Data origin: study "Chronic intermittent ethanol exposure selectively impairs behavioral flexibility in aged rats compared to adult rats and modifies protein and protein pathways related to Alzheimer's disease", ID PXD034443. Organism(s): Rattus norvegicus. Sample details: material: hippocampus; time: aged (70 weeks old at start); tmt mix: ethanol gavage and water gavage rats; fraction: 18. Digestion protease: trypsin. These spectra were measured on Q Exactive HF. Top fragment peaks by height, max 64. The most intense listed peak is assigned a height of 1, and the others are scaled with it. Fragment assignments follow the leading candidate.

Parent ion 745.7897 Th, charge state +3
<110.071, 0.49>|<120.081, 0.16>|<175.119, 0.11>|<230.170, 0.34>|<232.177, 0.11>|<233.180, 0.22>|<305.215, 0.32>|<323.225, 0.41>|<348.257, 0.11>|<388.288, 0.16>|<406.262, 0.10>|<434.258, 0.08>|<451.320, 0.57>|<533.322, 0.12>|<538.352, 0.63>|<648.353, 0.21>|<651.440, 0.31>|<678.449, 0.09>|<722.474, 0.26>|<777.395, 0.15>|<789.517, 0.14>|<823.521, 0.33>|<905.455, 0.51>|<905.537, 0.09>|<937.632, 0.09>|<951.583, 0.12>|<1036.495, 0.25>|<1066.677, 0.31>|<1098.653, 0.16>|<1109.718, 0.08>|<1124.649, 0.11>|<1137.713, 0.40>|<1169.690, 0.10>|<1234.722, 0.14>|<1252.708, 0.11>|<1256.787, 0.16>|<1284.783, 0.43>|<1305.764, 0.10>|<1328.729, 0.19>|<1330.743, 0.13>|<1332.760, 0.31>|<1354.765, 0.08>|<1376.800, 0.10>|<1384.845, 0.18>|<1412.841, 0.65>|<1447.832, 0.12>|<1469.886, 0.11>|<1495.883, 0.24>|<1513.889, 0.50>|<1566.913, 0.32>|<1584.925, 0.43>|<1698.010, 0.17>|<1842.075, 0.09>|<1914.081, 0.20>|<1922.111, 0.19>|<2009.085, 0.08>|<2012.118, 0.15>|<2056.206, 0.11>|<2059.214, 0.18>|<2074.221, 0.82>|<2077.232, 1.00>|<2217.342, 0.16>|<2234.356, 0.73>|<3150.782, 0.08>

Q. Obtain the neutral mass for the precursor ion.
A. The expression (m/z − 1.00728) × 3 evaluates to 2234.347 Da.

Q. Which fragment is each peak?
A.
ion	m/z
Imm-F	120.08
tag ion	305.22
b1	406.26
y1	451.32
y2	538.35
y3	651.44
y4	722.47
y5	823.52
b3	937.63
y6	951.58
b4	1066.68
y7	1098.65
a5	1109.72
b5	1137.71
y8	1169.69
a6	1256.79
b6	1284.78
a7	1384.85
b7	1412.84
b8-H2O	1495.88
b8	1513.89
b9-H2O	1566.91
b9	1584.93
b10	1698.01

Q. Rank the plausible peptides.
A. {"[TMTpro]-TK[TMTpro]VEAFQTAISK[TMTpro]": "near certain, 99%"}

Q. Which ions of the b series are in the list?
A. b1, b3, b4, b5, b6, b7, b8, b9 and b10.

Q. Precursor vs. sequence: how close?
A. The theoretical m/z is 745.7891, which gives an error of +0.7 ppm.

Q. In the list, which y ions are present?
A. y1, y2, y3, y4, y5, y6, y7 and y8.